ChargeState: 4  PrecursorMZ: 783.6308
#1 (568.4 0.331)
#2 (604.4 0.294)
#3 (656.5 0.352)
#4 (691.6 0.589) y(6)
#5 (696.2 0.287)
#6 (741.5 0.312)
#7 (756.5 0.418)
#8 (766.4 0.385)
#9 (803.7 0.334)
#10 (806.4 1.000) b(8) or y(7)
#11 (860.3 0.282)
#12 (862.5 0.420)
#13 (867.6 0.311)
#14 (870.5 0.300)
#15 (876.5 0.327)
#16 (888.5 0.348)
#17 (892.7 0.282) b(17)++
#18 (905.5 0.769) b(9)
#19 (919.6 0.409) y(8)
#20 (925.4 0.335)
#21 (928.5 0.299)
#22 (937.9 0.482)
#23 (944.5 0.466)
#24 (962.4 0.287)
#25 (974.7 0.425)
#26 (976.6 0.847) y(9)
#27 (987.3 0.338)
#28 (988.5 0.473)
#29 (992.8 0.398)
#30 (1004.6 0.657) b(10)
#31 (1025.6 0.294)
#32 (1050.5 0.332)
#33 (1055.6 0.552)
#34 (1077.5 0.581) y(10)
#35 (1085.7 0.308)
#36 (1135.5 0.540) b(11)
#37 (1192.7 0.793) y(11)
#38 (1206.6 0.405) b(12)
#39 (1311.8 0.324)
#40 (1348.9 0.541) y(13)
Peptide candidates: {"AGNAAYEEVVMAVESVYGVDTGIDTTQITK": "90%"}
Modifications: none
Calculated monoisotopic mass: 3130.5016 Da
Cleavages seen: 10 of 29
Observed mass: 3130.494 Da

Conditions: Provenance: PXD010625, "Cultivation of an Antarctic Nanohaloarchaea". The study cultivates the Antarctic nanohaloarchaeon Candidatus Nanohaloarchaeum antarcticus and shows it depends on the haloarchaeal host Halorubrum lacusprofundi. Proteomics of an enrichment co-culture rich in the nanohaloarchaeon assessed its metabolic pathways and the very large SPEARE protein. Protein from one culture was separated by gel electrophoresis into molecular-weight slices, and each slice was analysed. Experimental condition: run type: fraction series; organism: Candidatus Nanohaloarchaeum antarcticus with Halorubrum lacusprofundi (enrichment co-culture); material: cells (whole cell protein extract); extract: SDS-PAGE gel slice, in-gel trypsin digest; fraction: gel slice 52-95 kDa. Proteolytic enzyme: trypsin. Instrument | Orbitrap Fusion Lumos. The fragment scans are low resolution (about ±0.5 m/z).